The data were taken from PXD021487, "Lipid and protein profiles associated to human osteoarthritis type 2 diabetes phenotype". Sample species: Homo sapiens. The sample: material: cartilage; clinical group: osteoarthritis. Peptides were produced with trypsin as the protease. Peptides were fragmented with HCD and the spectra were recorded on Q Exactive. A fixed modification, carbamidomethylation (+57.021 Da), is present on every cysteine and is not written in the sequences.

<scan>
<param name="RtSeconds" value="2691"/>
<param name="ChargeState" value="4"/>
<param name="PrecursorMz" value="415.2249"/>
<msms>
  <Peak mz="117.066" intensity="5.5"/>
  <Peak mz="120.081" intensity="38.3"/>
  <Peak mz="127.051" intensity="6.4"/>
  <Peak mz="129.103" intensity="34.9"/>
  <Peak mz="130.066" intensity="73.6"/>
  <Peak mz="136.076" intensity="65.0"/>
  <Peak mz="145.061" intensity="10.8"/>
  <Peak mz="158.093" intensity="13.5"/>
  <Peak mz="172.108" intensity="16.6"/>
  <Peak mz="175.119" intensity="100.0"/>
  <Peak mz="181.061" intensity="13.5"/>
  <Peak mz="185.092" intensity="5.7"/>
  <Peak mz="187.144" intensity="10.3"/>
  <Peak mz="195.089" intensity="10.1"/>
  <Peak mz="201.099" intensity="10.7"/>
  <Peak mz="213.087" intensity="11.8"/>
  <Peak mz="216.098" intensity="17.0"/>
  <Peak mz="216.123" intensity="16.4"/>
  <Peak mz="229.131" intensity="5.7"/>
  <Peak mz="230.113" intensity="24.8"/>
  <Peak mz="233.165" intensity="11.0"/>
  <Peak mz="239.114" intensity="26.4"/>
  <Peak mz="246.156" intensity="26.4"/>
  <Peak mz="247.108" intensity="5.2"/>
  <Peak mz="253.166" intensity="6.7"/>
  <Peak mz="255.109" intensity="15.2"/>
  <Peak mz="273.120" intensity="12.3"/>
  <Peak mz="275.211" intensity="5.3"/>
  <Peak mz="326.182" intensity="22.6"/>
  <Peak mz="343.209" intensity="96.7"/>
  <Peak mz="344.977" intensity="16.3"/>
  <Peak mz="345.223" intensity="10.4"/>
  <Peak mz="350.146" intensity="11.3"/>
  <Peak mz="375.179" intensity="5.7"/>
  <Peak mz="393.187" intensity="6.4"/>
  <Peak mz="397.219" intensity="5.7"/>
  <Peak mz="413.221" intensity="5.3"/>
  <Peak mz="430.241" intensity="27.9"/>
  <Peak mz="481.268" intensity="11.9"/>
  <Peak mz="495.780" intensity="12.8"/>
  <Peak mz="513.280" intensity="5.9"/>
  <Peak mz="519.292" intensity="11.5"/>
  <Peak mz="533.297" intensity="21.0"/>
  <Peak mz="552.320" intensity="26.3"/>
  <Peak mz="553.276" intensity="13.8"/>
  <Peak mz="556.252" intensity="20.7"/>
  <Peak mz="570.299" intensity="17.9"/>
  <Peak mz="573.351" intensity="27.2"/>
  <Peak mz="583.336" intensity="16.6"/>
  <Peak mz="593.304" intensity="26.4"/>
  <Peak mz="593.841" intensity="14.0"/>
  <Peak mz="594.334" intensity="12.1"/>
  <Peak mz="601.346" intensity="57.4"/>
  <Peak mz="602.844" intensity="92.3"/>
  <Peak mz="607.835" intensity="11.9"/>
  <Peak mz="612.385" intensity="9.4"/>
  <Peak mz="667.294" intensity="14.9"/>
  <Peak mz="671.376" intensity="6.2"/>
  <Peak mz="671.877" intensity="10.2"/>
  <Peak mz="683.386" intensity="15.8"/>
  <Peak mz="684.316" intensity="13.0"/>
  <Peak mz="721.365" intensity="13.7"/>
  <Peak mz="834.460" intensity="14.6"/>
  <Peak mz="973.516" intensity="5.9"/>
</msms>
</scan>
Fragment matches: 175.12 (y(1) +R), 246.16 (y(2) +A), 343.21 (y(3) +P), 172.11 (y(3)²⁺), 430.24 (y(4) +S), 593.30 (y(5) +Y), 721.37 (y(6) +Q), 495.78 (y(8)²⁺ +RI), 552.32 (y(9)²⁺ +I), 602.84 (y(10)²⁺ +T), 671.38 (y(11)²⁺ +H), 216.10 (b(2) +SQ), 533.30 (b(9)²⁺), 158.09 (y(1)-NH3), 229.13 (y(2)-NH3), 326.18 (y(3)-NH3), 973.52 (y(8)-NH3), 593.84 (y(10)-H2O²⁺), 594.33 (y(10)-NH3²⁺), 185.09 (int(SP)), 230.11 (int(QT)), 239.11 (int(TH)), 136.08 (imm Y)
Top hit: SQTHTIRIQYSPAR
Assignment confidence: near certain
Also possible: none close
Chemical formula: C71H116N24O22
Bond coverage: 11 of 13
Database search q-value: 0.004
Protein match: Proteoglycan 4 (PRG4, Q92954)
Location: 1311-1324
Protein's organism: Homo sapiens
Order not shown by the fragments: S1-Q2, R7-I8